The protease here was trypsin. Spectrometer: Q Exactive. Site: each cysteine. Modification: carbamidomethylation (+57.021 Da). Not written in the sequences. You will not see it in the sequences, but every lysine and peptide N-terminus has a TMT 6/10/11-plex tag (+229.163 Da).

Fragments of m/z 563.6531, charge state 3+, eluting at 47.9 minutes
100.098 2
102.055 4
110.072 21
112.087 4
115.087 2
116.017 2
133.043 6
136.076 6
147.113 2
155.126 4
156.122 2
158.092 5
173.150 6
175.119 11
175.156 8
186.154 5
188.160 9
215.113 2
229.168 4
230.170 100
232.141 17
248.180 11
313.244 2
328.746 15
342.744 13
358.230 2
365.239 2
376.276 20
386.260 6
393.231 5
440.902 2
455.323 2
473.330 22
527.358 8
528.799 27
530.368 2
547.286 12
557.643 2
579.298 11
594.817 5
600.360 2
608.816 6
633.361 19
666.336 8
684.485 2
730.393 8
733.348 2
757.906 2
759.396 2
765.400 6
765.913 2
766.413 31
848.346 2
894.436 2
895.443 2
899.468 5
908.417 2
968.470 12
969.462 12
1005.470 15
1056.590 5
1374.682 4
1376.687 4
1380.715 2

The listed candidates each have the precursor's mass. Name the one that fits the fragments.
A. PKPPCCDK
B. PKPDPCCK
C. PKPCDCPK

C = PKPCDCPK. Totals of matched b and y ions: 5 for A, 5 for B and 10 for C.

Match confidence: confident
Fragment ions:
imm. C(cam): 133.043
intact tag: 230.170
b2++: 342.744
y1: 376.276
y2: 473.330
b5++: 528.799
b6++: 608.816
y3: 633.361
b2: 684.485
y5: 908.417
y6: 1005.470
b5: 1056.590